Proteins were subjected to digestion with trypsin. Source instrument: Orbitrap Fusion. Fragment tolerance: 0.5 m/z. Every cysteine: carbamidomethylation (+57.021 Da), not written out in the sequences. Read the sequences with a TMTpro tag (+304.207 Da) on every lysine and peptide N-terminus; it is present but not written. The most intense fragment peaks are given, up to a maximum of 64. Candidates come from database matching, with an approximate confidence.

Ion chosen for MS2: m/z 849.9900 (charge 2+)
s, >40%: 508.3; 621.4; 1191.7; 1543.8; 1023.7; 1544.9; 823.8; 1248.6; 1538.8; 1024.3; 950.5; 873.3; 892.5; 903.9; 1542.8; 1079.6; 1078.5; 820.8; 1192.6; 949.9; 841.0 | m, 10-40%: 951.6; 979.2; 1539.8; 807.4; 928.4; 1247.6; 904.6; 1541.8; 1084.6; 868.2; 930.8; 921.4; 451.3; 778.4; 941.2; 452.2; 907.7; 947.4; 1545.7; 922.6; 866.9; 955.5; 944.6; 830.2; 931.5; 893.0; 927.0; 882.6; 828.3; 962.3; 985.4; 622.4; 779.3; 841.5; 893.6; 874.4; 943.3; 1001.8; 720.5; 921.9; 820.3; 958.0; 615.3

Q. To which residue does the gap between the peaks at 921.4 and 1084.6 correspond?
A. A gap of 163.2 fits tyrosine (Y), residue mass 163.1.

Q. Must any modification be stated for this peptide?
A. Nope.

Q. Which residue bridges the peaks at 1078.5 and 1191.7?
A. Taking the difference yields 113.2, in agreement with leucine or isoleucine (L/I), residue mass 113.1.

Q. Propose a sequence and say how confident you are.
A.
- FYYNSVIGK [firm, 99%]

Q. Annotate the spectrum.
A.
508.3: y2
621.4: y3
1191.7: b7
1248.6: b8
892.5: b4
1078.5: b6
1192.6: b7 13C
841.0: parent-H2O++
807.4: y5
1247.6: y8
1084.6: y7
921.4: y6
451.3: y1
778.4: b3
962.3: b5-NH3
622.4: y3 13C
720.5: y4
615.3: b2